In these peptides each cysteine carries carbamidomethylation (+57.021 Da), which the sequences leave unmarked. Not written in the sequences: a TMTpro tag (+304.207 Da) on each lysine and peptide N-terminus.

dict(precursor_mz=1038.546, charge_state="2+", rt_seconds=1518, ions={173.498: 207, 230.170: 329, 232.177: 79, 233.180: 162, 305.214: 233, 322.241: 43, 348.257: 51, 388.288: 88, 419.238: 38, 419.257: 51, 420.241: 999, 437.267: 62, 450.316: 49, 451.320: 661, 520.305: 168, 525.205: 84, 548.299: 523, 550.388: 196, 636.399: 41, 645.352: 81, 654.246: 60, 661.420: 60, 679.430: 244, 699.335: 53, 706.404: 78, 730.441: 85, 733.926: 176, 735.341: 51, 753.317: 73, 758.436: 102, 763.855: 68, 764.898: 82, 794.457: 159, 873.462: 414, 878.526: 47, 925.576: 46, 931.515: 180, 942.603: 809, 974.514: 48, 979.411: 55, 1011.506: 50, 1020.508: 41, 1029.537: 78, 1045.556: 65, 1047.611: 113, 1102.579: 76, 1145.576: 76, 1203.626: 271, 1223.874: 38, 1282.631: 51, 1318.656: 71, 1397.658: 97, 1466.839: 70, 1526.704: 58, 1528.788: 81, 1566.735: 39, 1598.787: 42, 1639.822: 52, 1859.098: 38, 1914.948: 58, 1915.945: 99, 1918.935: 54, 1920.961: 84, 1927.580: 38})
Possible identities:
  DQPIDTGNHDEVK, 99%
Modifications: only the fixed ones; Elemental formula: C76[13C]14H144N20[15N]4O31; Calculated monoisotopic mass: 2075.0780 Da; Cleavages seen: 12 of 12; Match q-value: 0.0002; Measured neutral mass: 2075.077 Da
Interpreted peaks: intact tag = 305.214, b(1) = 420.241, y(1) = 451.320, a(2) = 520.305, b(2) = 548.299, y(2) = 550.388, b(3) = 645.352, y(3)-H2O = 661.420, y(3) = 679.430, b(10)++ = 699.335, a(4) = 730.441, b(4) = 758.436, b(11)++ = 763.855, y(11)++ = 764.898, y(4) = 794.457, b(5) = 873.462, y(5) = 931.515, b(6) = 974.514, parent-H2O++ = 1029.537, y(6) = 1045.556, y(7) = 1102.579, b(8) = 1145.576, y(8) = 1203.626, b(9) = 1282.631, y(9) = 1318.656, b(10) = 1397.658, b(11) = 1526.704, y(11) = 1528.788, y(12)-NH3 = 1639.822

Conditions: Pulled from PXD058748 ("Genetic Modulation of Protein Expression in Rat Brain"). Sample origin: Rattus norvegicus. Conditions of this sample: material: whole brain. The digestion used trypsin. Spectra were recorded on Orbitrap Fusion using HCD fragmentation.